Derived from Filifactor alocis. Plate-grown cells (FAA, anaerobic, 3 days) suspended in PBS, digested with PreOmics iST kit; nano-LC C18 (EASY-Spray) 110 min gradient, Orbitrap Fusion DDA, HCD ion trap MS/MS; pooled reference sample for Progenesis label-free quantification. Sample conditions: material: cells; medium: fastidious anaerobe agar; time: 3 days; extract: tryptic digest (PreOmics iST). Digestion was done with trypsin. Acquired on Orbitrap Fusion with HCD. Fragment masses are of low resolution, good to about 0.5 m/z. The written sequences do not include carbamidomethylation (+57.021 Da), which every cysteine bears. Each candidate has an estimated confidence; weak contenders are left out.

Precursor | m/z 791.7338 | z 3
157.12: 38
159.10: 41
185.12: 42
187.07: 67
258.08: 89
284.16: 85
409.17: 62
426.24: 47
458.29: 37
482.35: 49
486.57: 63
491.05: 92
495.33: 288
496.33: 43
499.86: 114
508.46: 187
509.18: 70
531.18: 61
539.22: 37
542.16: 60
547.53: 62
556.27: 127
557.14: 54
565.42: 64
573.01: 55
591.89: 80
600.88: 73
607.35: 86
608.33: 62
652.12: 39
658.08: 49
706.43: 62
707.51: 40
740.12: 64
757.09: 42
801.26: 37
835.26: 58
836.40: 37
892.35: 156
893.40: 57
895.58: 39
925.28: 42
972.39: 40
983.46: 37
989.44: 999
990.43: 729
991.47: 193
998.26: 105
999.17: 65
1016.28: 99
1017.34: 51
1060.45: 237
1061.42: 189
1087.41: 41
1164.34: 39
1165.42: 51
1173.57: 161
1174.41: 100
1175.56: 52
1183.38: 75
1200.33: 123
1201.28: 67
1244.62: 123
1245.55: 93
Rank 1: EQWNDGANTLAIAPGEVVVYAR (confidence 99%)
Modified residues: none
Formula: C105H161N29O34
Calculated mass: 2372.1761 Da
Mass error: +1.5 ppm
Matched intensity: 66%
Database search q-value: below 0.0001
From protein: Arginine deiminase (arcA, D6GTZ4)
Protein positions: 347-368
Organism: Filifactor alocis
Measured neutral mass: 2372.180 Da
Marked peaks: imm. W (159.10); b(2) (258.08); y(3) (409.17); y(9)++ (495.33); b(11)-H2O++ (591.89); b(11)++ (600.88); y(5) (607.35); y(6) (706.43); b(7) (801.26); y(7) (835.26); y(7) iso1 (836.40); y(8) (892.35); y(8) iso1 (893.40); y(9)-NH3 (972.39); y(9) (989.44); y(9) iso1 (990.43); b(9)-H2O (998.26); b(9)-H2O iso1 (999.17); b(9) (1016.28); b(9) iso1 (1017.34); y(10) (1060.45); y(10) iso1 (1061.42); y(11) (1173.57); y(11) iso1 (1174.41); b(11)-NH3 (1183.38); b(11) (1200.33); b(11) iso1 (1201.28); y(12) (1244.62); y(12) iso1 (1245.55)